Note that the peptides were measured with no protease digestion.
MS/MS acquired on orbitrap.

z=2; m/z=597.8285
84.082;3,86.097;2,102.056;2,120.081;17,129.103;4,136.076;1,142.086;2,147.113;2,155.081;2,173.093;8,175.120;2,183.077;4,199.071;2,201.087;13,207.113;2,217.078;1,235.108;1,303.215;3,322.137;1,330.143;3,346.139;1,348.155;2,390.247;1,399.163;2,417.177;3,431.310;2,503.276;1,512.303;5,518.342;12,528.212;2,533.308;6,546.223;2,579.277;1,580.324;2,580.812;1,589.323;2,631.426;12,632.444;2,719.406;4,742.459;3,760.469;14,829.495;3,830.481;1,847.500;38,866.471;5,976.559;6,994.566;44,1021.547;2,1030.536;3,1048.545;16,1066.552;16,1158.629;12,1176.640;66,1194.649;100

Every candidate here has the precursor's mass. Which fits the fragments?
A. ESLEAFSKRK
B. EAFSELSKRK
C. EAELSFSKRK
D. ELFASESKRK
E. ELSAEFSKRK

Answer: B (EAFSELSKRK).

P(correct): 0.99
Assigned peaks: 1194.649 [precursor+], 994.566 [y8+], 847.500 [y7+], 120.081 [immonium F], 1048.545 [b9+], 760.469 [y6+], 201.087 [b2+], 518.342 [y4+], 631.426 [y5+], 173.093 [a2+], 976.559 [y8-H2O+], 533.308 [y9++], 183.077 [b2-H2O+], 129.103 [y1-H2O+], 829.495 [y7-H2O+], 330.143 [b3-H2O+], 1030.536 [b9-H2O+], 742.459 [y6-H2O+], 417.177 [b4-H2O+], 84.082 [immonium K-NH3], 303.215 [y2+], 431.310 [y3+], 348.155 [b3+], 546.223 [b5-H2O+], 102.056 [a1+], 147.113 [y1+], 86.097 [immonium L/I], 207.113 [int FS-CO], 235.108 [int FS], 830.481 [y7-NH3+]